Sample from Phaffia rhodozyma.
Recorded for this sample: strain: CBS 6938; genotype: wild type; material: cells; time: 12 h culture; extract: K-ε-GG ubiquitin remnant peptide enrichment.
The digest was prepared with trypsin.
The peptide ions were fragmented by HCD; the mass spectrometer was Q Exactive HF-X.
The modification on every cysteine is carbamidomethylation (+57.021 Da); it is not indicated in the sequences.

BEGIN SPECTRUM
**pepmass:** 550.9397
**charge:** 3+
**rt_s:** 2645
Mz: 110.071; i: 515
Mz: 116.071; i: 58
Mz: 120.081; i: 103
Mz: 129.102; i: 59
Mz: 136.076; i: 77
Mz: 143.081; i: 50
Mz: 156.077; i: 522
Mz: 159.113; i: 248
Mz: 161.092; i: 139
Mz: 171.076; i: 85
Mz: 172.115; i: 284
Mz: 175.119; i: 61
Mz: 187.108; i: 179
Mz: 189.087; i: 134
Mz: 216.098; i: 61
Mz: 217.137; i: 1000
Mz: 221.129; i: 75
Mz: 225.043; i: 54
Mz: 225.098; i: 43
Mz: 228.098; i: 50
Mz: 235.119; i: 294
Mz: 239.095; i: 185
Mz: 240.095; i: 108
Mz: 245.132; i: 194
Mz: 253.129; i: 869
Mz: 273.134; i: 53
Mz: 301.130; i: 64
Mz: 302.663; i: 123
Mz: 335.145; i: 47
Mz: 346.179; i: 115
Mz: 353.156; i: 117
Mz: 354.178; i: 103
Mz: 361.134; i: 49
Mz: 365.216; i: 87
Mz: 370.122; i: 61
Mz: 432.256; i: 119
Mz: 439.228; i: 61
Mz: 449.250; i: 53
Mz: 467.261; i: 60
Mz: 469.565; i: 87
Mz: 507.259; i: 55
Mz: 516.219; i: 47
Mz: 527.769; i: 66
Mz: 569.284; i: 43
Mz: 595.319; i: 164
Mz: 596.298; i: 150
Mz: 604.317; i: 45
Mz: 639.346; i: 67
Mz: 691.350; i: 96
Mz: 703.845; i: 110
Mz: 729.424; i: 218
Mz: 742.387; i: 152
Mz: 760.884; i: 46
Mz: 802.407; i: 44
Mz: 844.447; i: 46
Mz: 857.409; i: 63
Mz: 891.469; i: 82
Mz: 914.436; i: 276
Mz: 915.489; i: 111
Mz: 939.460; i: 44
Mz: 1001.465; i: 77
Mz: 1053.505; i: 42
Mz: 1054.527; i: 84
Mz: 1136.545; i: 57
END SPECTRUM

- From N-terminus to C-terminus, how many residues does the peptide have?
  The peptide is 14 residues long.

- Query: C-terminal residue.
  It is histidine (H).

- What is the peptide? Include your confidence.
  MLSQHYTVSHLTPH
Confidence: confident, 99%
Next best: -

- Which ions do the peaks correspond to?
  156.077: y1 +H
253.129: y2 +P
354.178: y3 +T
467.261: y4 +L
604.317: y5 +H
302.663: y5^2
691.350: y6 +S
346.179: y6^2
891.469: y8 +TV
1054.527: y9 +Y
527.769: y9^2
596.298: y10^2 +H
703.845: y12^2 +SQ
469.565: y12^3
507.259: y13^3 +L
245.132: b2 +ML
235.119: y2-18
449.250: y4-18
217.137: a2
159.113: internal-VS-28
187.108: internal-VS
216.098: internal-SQ
225.098: internal-SH
273.134: internal-HY-28
301.130: internal-HY
335.145: internal-SQH-18
353.156: internal-SQH
439.228: internal-SHLT
516.219: internal-SQHY
110.071: imm H
136.076: imm Y